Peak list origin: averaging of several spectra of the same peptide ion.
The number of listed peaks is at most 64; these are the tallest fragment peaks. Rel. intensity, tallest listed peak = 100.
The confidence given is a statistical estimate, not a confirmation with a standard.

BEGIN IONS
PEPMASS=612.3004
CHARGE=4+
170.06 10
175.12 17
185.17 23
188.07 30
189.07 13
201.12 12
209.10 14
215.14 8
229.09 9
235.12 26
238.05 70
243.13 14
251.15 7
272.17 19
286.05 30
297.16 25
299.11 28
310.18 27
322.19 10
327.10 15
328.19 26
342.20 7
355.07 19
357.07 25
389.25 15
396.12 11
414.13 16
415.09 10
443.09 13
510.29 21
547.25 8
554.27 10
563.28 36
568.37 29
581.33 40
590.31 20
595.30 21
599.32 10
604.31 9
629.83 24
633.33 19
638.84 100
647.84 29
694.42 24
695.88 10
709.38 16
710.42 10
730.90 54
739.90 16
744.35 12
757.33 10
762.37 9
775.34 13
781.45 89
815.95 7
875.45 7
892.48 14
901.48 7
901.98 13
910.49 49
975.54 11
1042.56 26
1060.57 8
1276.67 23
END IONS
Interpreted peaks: y1 +R (175.12), y3 +TL (389.25), y5 +ED (633.33), y6 +E (762.37), y7 +L (875.45), y9 +GK (1060.57), y10++ +H (599.32), y11++ +P (647.84), y13++ +AI (739.90), y17++ (910.49), b2 +MG (189.07), y6-H2O (744.35), y9-H2O (1042.56), y10-H2O++ (590.31), y11-H2O (1276.67), y11-H2O++ (638.84), y13-H2O++ (730.90), y15-H2O++ (815.95), y17-H2O++ (901.48), y17-NH3++ (901.98), b9-H3PO4 (757.33), internal-GNG (229.09)
Ranked matches:
  MGS[Phospho]TGIGNGIAIPHGKLEEDTLR (prob. 0.50)
  MGST[Phospho]GIGNGIAIPHGKLEEDTLR (prob. 0.45)
Same sequence; the site is what is uncertain.
Protein match: Nitrogen regulatory protein (ptsN, P69829); Organism: Escherichia coli

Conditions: The sample comes from Escherichia coli. The method of fragmentation was HCD.